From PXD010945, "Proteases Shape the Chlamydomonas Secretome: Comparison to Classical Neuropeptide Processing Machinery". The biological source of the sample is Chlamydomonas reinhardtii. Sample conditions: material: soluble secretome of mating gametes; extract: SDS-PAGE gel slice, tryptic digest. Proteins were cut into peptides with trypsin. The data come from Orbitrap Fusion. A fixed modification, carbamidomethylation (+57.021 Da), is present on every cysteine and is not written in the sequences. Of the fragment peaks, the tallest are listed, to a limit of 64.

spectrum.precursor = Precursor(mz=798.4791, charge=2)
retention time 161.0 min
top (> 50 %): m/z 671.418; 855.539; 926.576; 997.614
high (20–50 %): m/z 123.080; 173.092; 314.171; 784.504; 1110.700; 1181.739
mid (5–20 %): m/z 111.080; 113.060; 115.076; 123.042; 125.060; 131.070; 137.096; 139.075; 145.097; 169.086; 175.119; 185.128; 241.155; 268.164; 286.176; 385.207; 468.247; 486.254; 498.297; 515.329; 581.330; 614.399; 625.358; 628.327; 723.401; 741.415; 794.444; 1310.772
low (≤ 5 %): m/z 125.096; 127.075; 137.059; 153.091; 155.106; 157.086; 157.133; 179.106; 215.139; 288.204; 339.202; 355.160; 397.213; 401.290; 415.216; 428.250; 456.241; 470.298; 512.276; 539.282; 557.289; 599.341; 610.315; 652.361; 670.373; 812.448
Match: TALEALAAALGVNLLR
Estimated probability: 99%
Next best: none found
PTMs: none
Monoisotopic mass: 1594.9406 Da
Precursor mass error: +1.9 ppm
Explained intensity: 75%
Bonds covered: 14 of 15
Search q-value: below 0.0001
Protein match: SPOC domain-containing protein (CHLRE_03g155850v5, A0A2K3DW05)
Taxon: Chlamydomonas reinhardtii
Neutral mass: 1594.944 Da
Fragment matches: a2 at 145.097, internal-AL-CO at 157.133, b2 at 173.092, y1 at 175.119, internal-AL at 185.128, b3-H2O at 268.164, b3 at 286.176, y2 at 288.204, internal-ALE at 314.171, internal-ALEA at 385.207, b4-H2O at 397.213, y3 at 401.290, b4 at 415.216, b5-H2O at 468.247, b5 at 486.254, y4-NH3 at 498.297, y4 at 515.329, b6-H2O at 581.330, b6 at 599.341, y5 at 614.399, b7-H2O at 652.361, b7 at 670.373, y6 at 671.418, b8-H2O at 723.401, b8 at 741.415, y7 at 784.504, b9-H2O at 794.444, b9 at 812.448, y8 at 855.539, y9 at 926.576, y10 at 997.614, y11 at 1110.700, y12 at 1181.739, y13 at 1310.772